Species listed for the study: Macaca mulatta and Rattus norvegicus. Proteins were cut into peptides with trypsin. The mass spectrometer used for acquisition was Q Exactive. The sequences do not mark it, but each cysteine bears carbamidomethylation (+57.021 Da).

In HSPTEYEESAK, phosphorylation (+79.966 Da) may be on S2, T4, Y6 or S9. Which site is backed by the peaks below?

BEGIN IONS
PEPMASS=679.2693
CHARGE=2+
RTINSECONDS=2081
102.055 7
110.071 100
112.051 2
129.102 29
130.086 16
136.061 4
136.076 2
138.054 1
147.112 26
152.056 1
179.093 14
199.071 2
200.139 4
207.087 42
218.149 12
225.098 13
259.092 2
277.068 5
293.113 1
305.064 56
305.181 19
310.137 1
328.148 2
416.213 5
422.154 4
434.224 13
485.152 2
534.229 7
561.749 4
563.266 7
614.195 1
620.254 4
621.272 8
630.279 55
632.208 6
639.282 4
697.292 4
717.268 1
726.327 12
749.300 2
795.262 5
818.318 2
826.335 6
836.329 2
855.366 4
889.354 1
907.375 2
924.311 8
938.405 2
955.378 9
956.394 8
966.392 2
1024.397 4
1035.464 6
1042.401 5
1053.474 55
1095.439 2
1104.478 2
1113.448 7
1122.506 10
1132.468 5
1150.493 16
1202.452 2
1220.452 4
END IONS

site: S2 | peptide: HS[Phospho]PTEYEESAK. The modification must be on S2, not on T4, to fit b2 at 305.064 and y9 at 1053.474. The fragment evidence, b2 at 305.064, y6 at 726.327 and y9 at 1053.474, agrees with S2 but not with Y6. The assignment to S2 agrees with b2 at 305.064, y3 at 305.181 and y9 at 1053.474, while the assignment to S9 does not.

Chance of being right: 99%
Peak identities: Imm-E at 102.055; Imm-H at 110.071; y1-H2O at 129.102; y1-NH3 at 130.086; Imm-Y at 136.076; y1 at 147.112; y2-H2O at 200.139; b2-H3PO4 at 207.087; y2 at 218.149; int. EE at 259.092; a2 at 277.068; int. EY at 293.113; b2 at 305.064; y3 at 305.181; int. PTE-H2O at 310.137; int. PTE at 328.148; y4-H2O at 416.213; int. EYE at 422.154; y4 at 434.224; b4-H2O at 485.152; b5-H3PO4 at 534.229; y10-H3PO4++ at 561.749; y5 at 563.266; b5-H2O at 614.195; int. PTEYE at 620.254; p-H3PO4++ at 630.279; b5 at 632.208; b6-H3PO4 at 697.292; y6 at 726.327; int. PTEYEE at 749.300; b6 at 795.262; b7-H3PO4 at 826.335; y7 at 855.366; b7 at 924.311; y8-H2O at 938.405; b8-H3PO4 at 955.378; y9-H2O at 1035.464; b9-H3PO4 at 1042.401; y9 at 1053.474; b10-H3PO4 at 1113.448; y10-H2O at 1202.452